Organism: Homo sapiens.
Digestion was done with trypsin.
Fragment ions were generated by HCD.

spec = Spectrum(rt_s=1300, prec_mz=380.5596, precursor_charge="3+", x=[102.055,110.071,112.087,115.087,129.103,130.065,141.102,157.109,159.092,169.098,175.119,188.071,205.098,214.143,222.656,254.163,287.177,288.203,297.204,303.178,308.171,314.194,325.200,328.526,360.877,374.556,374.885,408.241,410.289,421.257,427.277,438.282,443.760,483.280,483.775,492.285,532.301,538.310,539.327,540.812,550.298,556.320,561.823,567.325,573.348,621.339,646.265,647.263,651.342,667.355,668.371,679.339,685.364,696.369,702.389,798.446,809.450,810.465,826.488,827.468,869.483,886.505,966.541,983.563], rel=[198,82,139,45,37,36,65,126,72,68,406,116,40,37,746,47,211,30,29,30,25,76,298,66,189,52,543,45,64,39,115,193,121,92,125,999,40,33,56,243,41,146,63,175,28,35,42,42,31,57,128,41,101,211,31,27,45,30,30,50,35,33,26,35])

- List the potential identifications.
  1) RPALEELRR - 99%

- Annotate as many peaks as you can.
  175.119: y1 | 222.656: y3^2+ | 573.348: y4 | 287.177: y4^2+ | 702.389: y5 | 408.241: y6^2+ | 886.505: y7 | 443.760: y7^2+ | 983.563: y8 | 492.285: y8^2+ | 328.526: y8^3+ | 254.163: b2 | 325.200: b3 | 438.282: b4 | 567.325: b5 | 696.369: b6 | 809.450: b7 | 483.280: b8^2+ | 157.109: y1-H2O | 314.194: y2-NH3 | 427.277: y3-NH3 | 214.143: y3-NH3^2+ | 556.320: y4-NH3 | 685.364: y5-NH3 | 798.446: y6-NH3 | 869.483: y7-NH3 | 966.541: y8-NH3 | 483.775: y8-NH3^2+ | 308.171: b3-NH3 | 421.257: b4-NH3 | 550.298: b5-NH3 | 679.339: b6-NH3 | 297.204: a3 | 410.289: a4 | 539.327: a5 | 668.371: a6 | 374.556: parent-H2O^3+ | 374.885: parent-NH3^3+ | 141.102: int PA-CO | 169.098: int PA | 102.055: immonium E | 112.087: immonium R-NH3